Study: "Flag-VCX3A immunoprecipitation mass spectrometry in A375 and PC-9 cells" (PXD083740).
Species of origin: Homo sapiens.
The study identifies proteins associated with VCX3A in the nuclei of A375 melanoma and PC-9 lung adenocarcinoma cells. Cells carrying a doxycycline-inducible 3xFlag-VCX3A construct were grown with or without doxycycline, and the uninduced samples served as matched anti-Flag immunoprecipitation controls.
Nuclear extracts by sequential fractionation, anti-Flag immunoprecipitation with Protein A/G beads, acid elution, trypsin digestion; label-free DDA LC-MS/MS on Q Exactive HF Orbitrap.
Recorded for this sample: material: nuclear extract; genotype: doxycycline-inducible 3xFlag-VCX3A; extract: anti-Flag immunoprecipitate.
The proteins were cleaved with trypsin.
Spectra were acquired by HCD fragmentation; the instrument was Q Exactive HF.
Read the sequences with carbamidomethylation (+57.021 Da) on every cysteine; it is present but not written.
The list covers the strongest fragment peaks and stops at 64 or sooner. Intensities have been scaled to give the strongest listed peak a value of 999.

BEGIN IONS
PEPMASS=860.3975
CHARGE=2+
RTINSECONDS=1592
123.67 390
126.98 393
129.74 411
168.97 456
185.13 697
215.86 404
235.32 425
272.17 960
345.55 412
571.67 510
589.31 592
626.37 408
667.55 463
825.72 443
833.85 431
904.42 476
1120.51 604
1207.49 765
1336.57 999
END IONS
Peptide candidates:
1. LAAQESSEAEDMSVPR (0.90)
PTMs: none; Calculated mass: 1718.7781 Da; Share of listed intensity explained: 42%; Backbone bonds with an ion: 6 of 15; Protein: WASH complex subunit 2C (WASHC2C, Q9Y4E1); Protein positions: 1048-1063; Neutral mass: 1718.780 Da; Order not shown by the fragments: L1-A2, A3-Q4, E5-S6, S7-E8, A9-D11, M12-V14, P15-R16
Peak assignments: 1336.57 [y12]; 272.17 [y2]; 185.13 [b2]; 1120.51 [y10]; 589.31 [y5]; 904.42 [y8]